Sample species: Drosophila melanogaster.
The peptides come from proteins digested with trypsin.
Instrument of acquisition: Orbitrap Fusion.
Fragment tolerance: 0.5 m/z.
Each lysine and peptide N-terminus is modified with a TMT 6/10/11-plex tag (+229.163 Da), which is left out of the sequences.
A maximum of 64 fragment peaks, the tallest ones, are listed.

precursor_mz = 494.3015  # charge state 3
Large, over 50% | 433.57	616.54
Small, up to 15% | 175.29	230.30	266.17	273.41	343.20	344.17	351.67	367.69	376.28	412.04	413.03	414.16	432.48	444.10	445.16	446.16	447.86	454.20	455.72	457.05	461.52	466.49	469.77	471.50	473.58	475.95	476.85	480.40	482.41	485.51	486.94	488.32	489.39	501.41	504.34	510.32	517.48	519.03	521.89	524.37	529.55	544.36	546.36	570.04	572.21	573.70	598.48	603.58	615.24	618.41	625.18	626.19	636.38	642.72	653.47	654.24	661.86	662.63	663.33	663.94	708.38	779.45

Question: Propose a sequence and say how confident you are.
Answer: IASDYLKGR, probability 0.95

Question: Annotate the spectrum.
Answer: y5^2 433.57; y8^2 570.04; b5 779.45; b4 or b7-H2O^2 616.54

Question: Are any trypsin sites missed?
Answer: Yes, 1; the enzyme did not cut after K7.

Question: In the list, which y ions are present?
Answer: y5 and y8.

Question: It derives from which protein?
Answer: Small ribosomal subunit protein eS1 (RpS3A, P55830), residues 57 to 65.